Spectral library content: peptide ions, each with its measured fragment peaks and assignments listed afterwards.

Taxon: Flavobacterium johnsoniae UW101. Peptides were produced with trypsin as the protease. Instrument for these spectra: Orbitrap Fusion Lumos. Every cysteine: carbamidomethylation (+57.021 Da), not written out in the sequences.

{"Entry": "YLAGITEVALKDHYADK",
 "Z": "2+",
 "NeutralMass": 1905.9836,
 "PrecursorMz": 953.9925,
 "mass": [249.158, 277.153, 633.295, 1389.693, 1060.534, 405.211, 748.321, 989.496, 496.237, 876.416, 1159.601, 242.148, 401.201, 490.300, 914.436, 487.192, 728.365, 1243.580, 615.284, 178.210, 416.153, 327.238, 1371.672, 301.128, 1630.835, 1288.642, 730.310, 253.092, 377.216, 330.163, 544.248, 317.220, 334.174, 799.406, 355.233, 175.118, 262.138, 348.190, 333.176, 231.096, 1270.639, 894.460, 657.328, 296.523, 393.845, 1128.560, 383.189, 260.091, 421.681, 394.942, 266.159, 208.573, 157.132, 527.233, 212.438, 175.189, 186.085, 158.825, 173.999, 156.246],
 "RelativeIntensity": [100, 69, 47, 41, 39, 39, 36, 25, 24, 24, 22, 21, 18, 18, 16, 16, 15, 15, 15, 15, 14, 14, 13, 13, 13, 13, 12, 12, 12, 11, 11, 11, 10, 10, 10, 10, 9, 9, 9, 9, 8, 8, 8, 8, 8, 8, 7, 7, 7, 7, 7, 7, 6, 6, 6, 6, 6, 6, 5, 5],
 "ion": ["a(2)", "b(2)", "y(5)", "y(12)", "y(9)", "b(4)", "y(6)", "y(8)", "y(4)", "y(7)", "y(10)", "internal-LAG", "internal-GITE", "", "", "internal-DHYA", "", "", "y(5)-H2O", "", "internal-DHY", "", "y(12)-H2O", "internal-HY", "y(15)", "y(11)", "y(6)-H2O", "internal-DH", "a(4)", "internal-TEV", "internal-KDHY", "", "", "", "internal-LAGI", "", "y(2)", "b(3)", "y(3)", "internal-TE", "y(11)-H2O", "", "", "", "", "", "", "", "", "", "", "", "", "", "", "", "", "", "", ""]}
Posterior probability: 99%

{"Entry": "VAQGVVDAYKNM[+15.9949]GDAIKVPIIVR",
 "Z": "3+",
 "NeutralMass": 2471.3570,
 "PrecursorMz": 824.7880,
 "mass": [597.405, 696.473, 1377.812, 1008.687, 1180.733, 356.191, 937.649, 1263.770, 175.118, 285.154, 200.102, 286.138, 171.112, 257.123, 186.086, 978.056, 1056.100, 211.143, 753.960, 292.164, 1441.812, 1505.900, 785.457, 339.201, 753.457, 1009.552, 1123.715, 285.118, 324.227, 928.018, 328.197, 367.196, 427.265, 870.508, 834.988, 256.164, 240.133, 274.186, 387.270, 311.170, 268.128, 977.555, 343.233, 960.018, 423.294, 902.504, 257.160, 482.223, 299.169, 299.206, 1328.766, 455.259, 689.413, 215.102, 1055.600, 1087.593, 216.097, 400.144, 183.075, 691.338, 1360.788, 327.202, 410.237, 721.409],
 "RelativeIntensity": [100, 38, 32, 30, 25, 21, 19, 19, 18, 14, 12, 12, 10, 10, 9, 9, 9, 9, 8, 8, 8, 8, 8, 8, 8, 7, 7, 7, 7, 7, 7, 6, 6, 6, 6, 6, 6, 6, 6, 6, 6, 5, 5, 5, 5, 5, 5, 5, 5, 4, 4, 4, 4, 4, 4, 4, 4, 4, 4, 4, 4, 4, 4, 4],
 "ion": ["y(5)", "y(6)", "y(13)-CH4SO", "y(9)", "y(11)", "b(4)", "y(8)", "y(12)-CH4SO", "y(1)", "internal-QGV", "internal-AQ", "internal-VDA", "b(2)", "internal-AQG", "internal-QG", "y(18)-CH4SO^2+ M+1", "y(20)-CH4SO^2+ M+1", "internal-PI", "y(14)-CH4SO^2+ M+1", "internal-YK", "y(13)", "y(14)-CH4SO", "y(14)^2+", "", "y(14)-CH4SO^2+", "y(18)^2+", "y(10)", "", "internal-PII", "y(17)-CH4SO^2+", "a(4)", "", "a(5)", "y(16)-CH4SO^2+", "", "internal-GVV", "", "y(2)", "y(3)", "", "", "y(18)-CH4SO^2+", "", "y(17)^2+", "internal-VPII", "y(16)^2+", "y(2)-NH3", "", "b(3)", "y(5)^2+", "", "b(5)", "y(13)-CH4SO^2+", "internal-VD", "y(20)-CH4SO^2+", "y(20)^2+", "", "", "", "", "", "", "", "y(13)^2+"]}
Posterior probability: 99%

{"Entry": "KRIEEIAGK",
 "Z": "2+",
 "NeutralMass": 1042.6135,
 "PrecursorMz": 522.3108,
 "mass": [204.133, 840.487, 129.101, 147.112, 656.369, 897.509, 186.122, 275.169, 769.451, 915.521, 513.800, 741.456, 812.493, 130.085, 371.232, 110.070, 830.469, 513.306, 512.280, 618.315, 458.263, 727.402, 702.406, 527.326, 385.230, 869.513, 831.410, 517.293, 857.480, 388.255, 759.419, 400.288, 423.345, 251.149, 175.118, 231.098, 268.174, 187.106, 309.863, 129.096, 147.107, 149.637, 162.303, 101.106, 118.013, 138.865, 114.442, 127.721, 113.400, 121.561, 114.896, 106.737],
 "RelativeIntensity": [100, 97, 77, 64, 64, 62, 57, 47, 45, 38, 34, 30, 25, 24, 21, 19, 19, 18, 14, 14, 12, 12, 12, 11, 11, 11, 10, 10, 9, 9, 9, 8, 8, 8, 8, 8, 7, 7, 7, 7, 7, 6, 6, 6, 6, 6, 5, 5, 5, 5, 4, 4],
 "ion": ["y(2)", "b(7)", "y(1)-H2O", "y(1)", "b(5)", "b(8)", "y(2)-H2O", "y(3)", "b(6)", "y(8)", "parent-NH3^2+", "a(6)", "a(7)", "y(1)-NH3", "", "", "", "parent-H2O^2+", "", "", "y(8)^2+", "", "", "b(4)", "b(6)^2+", "a(8)", "", "y(5)", "", "y(4)", "y(7)", "", "", "", "", "", "b(2)-NH3", "y(2)-NH3", "", "", "", "", "", "a(1)", "", "", "", "", "", "", "", ""]}
Posterior probability: 99%